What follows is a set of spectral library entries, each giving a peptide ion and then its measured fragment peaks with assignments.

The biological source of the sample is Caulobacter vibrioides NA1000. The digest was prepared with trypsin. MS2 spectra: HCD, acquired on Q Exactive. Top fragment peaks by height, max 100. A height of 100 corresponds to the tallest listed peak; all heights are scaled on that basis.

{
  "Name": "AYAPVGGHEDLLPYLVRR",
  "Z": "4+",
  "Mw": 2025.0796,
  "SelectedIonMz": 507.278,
  "moz": [1752.560, 1276.683, 1011.335, 1011.148, 812.443, 803.473, 771.430, 769.431, 762.914, 741.438, 734.406, 670.366, 647.389, 637.364, 634.810, 633.811, 598.665, 597.997, 577.773, 574.318, 541.969, 515.330, 509.281, 508.944, 490.270, 431.240, 430.990, 420.992, 419.994, 402.748, 402.245, 392.043, 346.652, 306.148, 269.044, 244.165, 235.107, 226.153, 209.380, 207.112, 197.129, 175.118, 173.128, 169.133, 169.097, 161.836, 152.056, 147.112, 141.102],
  "rel": [6, 6, 8, 28, 36, 7, 6, 61, 88, 36, 9, 23, 18, 16, 6, 6, 23, 9, 8, 47, 22, 22, 27, 25, 6, 25, 29, 9, 6, 9, 6, 9, 6, 5, 4, 69, 56, 5, 4, 100, 5, 21, 5, 35, 7, 3, 6, 5, 4],
  "ann": ["", "", "", "", "y14++", "", "", "", "y13++", "", "y12++", "", "", "y10++", "", "", "", "y16+++", "", "y15+++", "y14+++", "y8++", "y13+++ iso1", "y13+++", "", "y15++++ iso1", "y15++++", "", "", "", "y6++", "", "", "b3", "", "", "b2", "", "", "a2", "PV internal", "y1", "", "PV-CO internal", "AP internal", "", "", "", "AP-CO internal"]
}
Confidence in the match: high

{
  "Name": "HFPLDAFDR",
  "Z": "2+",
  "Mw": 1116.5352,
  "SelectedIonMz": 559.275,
  "moz": [980.480, 833.413, 824.464, 816.394, 815.407, 796.467, 765.879, 753.404, 752.382, 751.882, 736.364, 735.426, 719.379, 709.836, 709.340, 699.841, 699.014, 698.673, 698.330, 684.350, 683.858, 639.830, 632.354, 626.331, 624.285, 623.271, 593.801, 588.976, 586.775, 566.300, 544.272, 516.257, 508.251, 490.751, 487.324, 417.212, 397.208, 380.207, 368.215, 326.171, 313.186, 294.180, 285.134, 268.107, 257.139, 251.150, 246.181, 244.165, 242.149, 240.112, 233.165, 226.118, 223.155, 213.087, 212.119, 212.102, 211.143, 200.103, 197.128, 185.128, 185.092, 183.149, 183.076, 175.119, 173.128, 171.112, 169.097, 166.061, 159.091, 158.092, 157.133, 152.056, 147.112, 143.118, 141.102, 138.066, 136.075, 136.062, 130.086, 130.065, 129.102, 129.066, 120.081, 116.071, 115.086, 112.087, 112.051, 111.117, 110.071, 104.053, 102.055, 101.071, 92.603, 92.165, 89.071, 88.040, 87.056, 86.097, 84.081, 84.045],
  "rel": [10, 100, 5, 3, 3, 2, 3, 2, 3, 3, 3, 5, 4, 3, 2, 3, 2, 5, 3, 2, 3, 3, 2, 6, 2, 4, 16, 2, 4, 6, 2, 3, 22, 3, 3, 6, 4, 2, 2, 3, 2, 2, 90, 2, 95, 4, 3, 3, 4, 6, 2, 4, 4, 4, 9, 2, 2, 6, 2, 2, 2, 5, 3, 32, 2, 4, 6, 3, 3, 3, 2, 5, 17, 5, 5, 11, 9, 4, 9, 2, 18, 2, 49, 2, 3, 4, 7, 3, 65, 4, 3, 7, 4, 2, 3, 4, 4, 60, 13, 7],
  "ann": ["y8", "y7", "", "y7-NH3", "y7-H2O", "", "", "", "", "", "y6", "", "", "", "", "", "", "", "", "", "", "", "", "", "", "y5", "", "", "", "", "PLDAF internal", "", "y4", "y8++", "", "y7++", "PLDA internal", "", "", "PLD internal", "", "", "b2", "", "a2", "", "", "", "", "", "", "", "", "", "", "", "PL internal", "", "", "", "", "PL-CO internal", "", "y1", "", "", "", "", "", "y1-NH3", "", "", "", "", "", "", "", "", "", "", "", "", "F immonium", "", "", "R-NH3 immonium", "", "", "H immonium", "", "", "", "", "", "", "D immonium", "", "L/I immonium", "", ""]
}
Confidence in the match: high